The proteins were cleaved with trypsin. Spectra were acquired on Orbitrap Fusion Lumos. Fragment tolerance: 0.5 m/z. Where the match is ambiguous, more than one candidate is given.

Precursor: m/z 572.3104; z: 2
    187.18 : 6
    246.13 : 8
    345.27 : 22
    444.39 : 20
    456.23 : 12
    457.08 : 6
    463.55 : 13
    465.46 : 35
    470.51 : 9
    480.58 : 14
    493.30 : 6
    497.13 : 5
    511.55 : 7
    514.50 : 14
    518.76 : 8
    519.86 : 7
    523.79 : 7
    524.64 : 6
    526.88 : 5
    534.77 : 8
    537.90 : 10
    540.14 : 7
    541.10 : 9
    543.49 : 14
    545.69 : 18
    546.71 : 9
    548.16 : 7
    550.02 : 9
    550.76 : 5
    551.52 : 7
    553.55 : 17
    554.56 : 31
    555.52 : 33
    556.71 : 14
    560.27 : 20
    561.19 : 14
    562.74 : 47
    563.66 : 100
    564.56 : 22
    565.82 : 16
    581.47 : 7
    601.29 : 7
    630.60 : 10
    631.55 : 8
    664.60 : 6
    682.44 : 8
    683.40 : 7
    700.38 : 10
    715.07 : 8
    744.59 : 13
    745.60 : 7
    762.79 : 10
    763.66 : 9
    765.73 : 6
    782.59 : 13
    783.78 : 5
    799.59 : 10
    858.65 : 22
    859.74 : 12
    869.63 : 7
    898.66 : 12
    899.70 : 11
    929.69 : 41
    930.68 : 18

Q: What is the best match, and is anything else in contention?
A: DVANNSVVVAR
Assignment confidence: near certain

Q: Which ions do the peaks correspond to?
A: a(2) = 187.18 | y(3) = 345.27 | y(4) = 444.39 | y(9)^2 = 465.46 | b(5) = 514.50 | y(5) = 543.49 | precursor-18^2 = 563.66 | b(6) = 601.29 | y(6) = 630.60 | b(7)-18 = 682.44 | b(7) = 700.38 | y(7) = 744.59 | y(7) iso1 = 745.60 | b(8)-17 = 782.59 | b(8)-17 iso1 = 783.78 | b(8) = 799.59 | y(8) = 858.65 | y(8) iso1 = 859.74 | b(9) = 898.66 | y(9) = 929.69 | y(9) iso1 = 930.68

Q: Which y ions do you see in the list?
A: y3, y4, y5, y6, y7, y8 and y9.

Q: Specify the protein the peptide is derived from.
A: proline--tRNA ligase (SELMODRAFT_132981, D8T6D3), residues 400 to 410 (shared; other genes: 1).

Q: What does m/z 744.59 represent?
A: For m/z 744.59, the assignment is y(7): the last 7 residues (NSVVVAR), charge 1+.

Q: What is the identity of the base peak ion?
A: The signal at m/z 563.66 corresponds to precursor-18^2, namely the whole peptide after loss of water.